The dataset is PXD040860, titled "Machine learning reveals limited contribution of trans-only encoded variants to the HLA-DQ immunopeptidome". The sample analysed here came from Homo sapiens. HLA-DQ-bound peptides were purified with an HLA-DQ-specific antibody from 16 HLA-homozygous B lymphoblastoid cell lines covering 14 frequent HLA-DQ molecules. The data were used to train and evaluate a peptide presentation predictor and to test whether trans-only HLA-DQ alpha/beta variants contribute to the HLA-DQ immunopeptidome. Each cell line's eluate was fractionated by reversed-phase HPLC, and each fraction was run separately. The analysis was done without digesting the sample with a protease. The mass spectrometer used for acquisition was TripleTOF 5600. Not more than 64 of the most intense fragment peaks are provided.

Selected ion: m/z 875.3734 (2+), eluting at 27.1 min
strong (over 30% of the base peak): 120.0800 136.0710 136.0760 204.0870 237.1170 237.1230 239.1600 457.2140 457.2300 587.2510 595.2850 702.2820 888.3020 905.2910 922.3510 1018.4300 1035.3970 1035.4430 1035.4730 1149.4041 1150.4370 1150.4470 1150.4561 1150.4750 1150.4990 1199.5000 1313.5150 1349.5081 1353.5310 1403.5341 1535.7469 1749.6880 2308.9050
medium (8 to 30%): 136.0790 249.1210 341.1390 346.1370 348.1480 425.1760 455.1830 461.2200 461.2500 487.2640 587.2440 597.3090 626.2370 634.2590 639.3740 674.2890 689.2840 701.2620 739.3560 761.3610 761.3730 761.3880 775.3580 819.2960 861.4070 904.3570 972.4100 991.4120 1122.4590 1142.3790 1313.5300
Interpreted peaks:
mz,ion
120.0800,immonium F
136.0760,immonium Y
237.1230,y(2)
1150.4561,b(10)
922.3510,b(8)
702.2820,b(6)
1035.4430,b(9)
1018.4300,b(9)-NH3
904.3570,b(8)-H2O
1313.5300,b(11)
455.1830,b(4)-H2O
587.2440,b(5)
341.1390,b(3)-H2O
First choice: DDKNNDGYIDYAEFA
Certainty: 99%
Mods: none | Formula: C76H104N18O30 | Bond coverage: 7 of 14 | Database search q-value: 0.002 | Species: Homo sapiens | Precursor neutral mass: 1748.732 Da | Order not shown by the fragments: D1-N5, G7-Y8, A12-E13, F14-A15